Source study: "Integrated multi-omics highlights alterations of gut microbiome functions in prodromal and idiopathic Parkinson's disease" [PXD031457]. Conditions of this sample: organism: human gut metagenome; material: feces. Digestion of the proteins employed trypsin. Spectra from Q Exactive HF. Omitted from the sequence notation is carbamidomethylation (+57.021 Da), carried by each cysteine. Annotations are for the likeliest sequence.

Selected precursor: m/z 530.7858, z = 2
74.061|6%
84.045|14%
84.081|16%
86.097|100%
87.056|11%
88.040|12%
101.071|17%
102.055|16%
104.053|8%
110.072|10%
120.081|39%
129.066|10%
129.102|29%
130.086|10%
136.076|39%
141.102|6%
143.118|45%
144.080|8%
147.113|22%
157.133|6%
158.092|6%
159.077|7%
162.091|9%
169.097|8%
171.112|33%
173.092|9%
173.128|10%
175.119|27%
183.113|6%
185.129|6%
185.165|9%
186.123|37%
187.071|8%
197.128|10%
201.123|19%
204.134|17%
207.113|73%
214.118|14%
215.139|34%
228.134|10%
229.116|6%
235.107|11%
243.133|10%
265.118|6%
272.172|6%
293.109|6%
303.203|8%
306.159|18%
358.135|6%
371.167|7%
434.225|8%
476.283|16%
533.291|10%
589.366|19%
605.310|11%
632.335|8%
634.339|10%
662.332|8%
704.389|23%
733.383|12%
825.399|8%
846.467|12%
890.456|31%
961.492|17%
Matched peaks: immonium L/I at 86.10; a2 at 143.12; b2 at 171.11; y8 at 890.46; y1 at 175.12; y6 at 704.39; y5 at 589.37; y9 at 961.49; y4 at 476.28; immonium E at 102.06; immonium E-H2O at 84.05; immonium D at 88.04; b3 at 228.13; y1-NH3 at 158.09; immonium T at 74.06
Call: VAGEDLTISR
Reliability: 99%
Alternatives: nothing close
Calculated mass: 1059.5560 Da
Precursor mass error: +1.0 ppm
Matched intensity: 36%
Backbone bonds with an ion: 7 of 9
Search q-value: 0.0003